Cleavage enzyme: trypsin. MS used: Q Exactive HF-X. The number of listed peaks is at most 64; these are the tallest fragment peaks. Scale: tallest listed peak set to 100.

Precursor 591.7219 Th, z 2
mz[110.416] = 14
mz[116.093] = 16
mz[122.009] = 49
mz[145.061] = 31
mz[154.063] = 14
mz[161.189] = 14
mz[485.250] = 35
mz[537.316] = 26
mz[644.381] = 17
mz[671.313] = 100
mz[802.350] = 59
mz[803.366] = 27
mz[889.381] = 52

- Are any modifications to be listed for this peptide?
  Yes. Modification list: methylthio (MMTS) blocking on C3.

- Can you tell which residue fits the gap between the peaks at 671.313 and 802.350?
  They sit 131.037 apart, and that matches methionine (M) (residue mass 131.040).

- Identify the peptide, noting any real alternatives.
  SGC(+45.99)SMGEYFR
ID confidence: 0.99

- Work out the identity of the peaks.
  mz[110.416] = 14 unassigned
mz[116.093] = 16 unassigned
mz[122.009] = 49 unassigned
mz[145.061] = 31 b2
mz[154.063] = 14 unassigned
mz[161.189] = 14 unassigned
mz[485.250] = 35 y3
mz[537.316] = 26 unassigned
mz[644.381] = 17 unassigned
mz[671.313] = 100 y5
mz[802.350] = 59 y6
mz[803.366] = 27 unassigned
mz[889.381] = 52 y7

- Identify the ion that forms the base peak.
  The peak at m/z 671.313 is y5: the last 5 residues (GEYFR), charge 1+.